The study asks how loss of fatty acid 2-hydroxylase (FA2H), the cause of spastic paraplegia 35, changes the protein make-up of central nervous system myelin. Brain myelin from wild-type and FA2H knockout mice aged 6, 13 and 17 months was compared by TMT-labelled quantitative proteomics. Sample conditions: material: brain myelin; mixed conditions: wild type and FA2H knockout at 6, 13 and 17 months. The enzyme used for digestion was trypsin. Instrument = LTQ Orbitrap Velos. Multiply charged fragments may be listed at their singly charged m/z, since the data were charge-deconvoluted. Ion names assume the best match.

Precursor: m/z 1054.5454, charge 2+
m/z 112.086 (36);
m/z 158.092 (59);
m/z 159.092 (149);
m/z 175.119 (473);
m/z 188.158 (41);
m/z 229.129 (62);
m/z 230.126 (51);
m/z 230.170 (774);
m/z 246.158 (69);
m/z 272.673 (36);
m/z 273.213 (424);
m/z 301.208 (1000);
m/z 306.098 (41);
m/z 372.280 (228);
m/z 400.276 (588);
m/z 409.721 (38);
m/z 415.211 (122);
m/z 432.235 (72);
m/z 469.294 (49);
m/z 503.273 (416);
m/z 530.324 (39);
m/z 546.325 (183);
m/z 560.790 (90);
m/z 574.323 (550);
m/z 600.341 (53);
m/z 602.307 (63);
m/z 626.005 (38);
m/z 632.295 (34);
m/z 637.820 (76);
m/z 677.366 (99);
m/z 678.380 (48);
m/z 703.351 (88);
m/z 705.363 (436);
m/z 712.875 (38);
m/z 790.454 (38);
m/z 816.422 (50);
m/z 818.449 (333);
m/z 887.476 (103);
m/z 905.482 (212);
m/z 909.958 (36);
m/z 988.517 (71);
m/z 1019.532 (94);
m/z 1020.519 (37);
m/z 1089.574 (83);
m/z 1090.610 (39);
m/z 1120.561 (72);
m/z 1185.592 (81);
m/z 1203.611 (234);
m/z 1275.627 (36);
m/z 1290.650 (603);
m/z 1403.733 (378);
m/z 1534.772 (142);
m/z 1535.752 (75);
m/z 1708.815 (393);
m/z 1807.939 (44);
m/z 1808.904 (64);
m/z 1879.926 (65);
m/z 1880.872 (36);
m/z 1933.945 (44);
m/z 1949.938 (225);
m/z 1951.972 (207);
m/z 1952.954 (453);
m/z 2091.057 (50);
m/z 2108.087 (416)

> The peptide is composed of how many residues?
The peptide has 17 residues.

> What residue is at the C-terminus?
Residue: arginine (R).

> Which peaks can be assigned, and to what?
112.086 = imm(R-NH3) | 158.092 = y1-NH3 | 159.092 = imm(W) | 175.119 = y1 | 229.129 = y2-NH3 | 230.170 = intact tag | 246.158 = y2 | 273.213 = a1 | 301.208 = b1 | 372.280 = a2 | 400.276 = b2 | 415.211 = y3-NH3 | 432.235 = y3 | 503.273 = y4 | 546.325 = a3 | 574.323 = b3 | 602.307 = y11(2+) | 677.366 = a4 | 703.351 = y6 | 705.363 = b4 | 790.454 = a5 | 818.449 = b5 | 887.476 = y8 | 905.482 = b6 | 988.517 = y9 | 1019.532 = b7 | 1089.574 = y10 | 1120.561 = b8 | 1185.592 = y11-H2O | 1203.611 = y11 | 1275.627 = b10-NH3 | 1290.650 = y12 | 1403.733 = y13 | 1534.772 = y14 | 1708.815 = y15 | 1933.945 = b16 | 2108.087 = p

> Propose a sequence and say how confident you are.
{"(+229.16)-AVC(+71.04)MLSNTTAIAEAWAR": "confident"}

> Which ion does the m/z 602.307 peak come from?
The peak at m/z 602.307 belongs to y11(2+), i.e. the last 11 residues (NTTAIAEAWAR), charge 2+.

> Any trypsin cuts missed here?
No site was missed.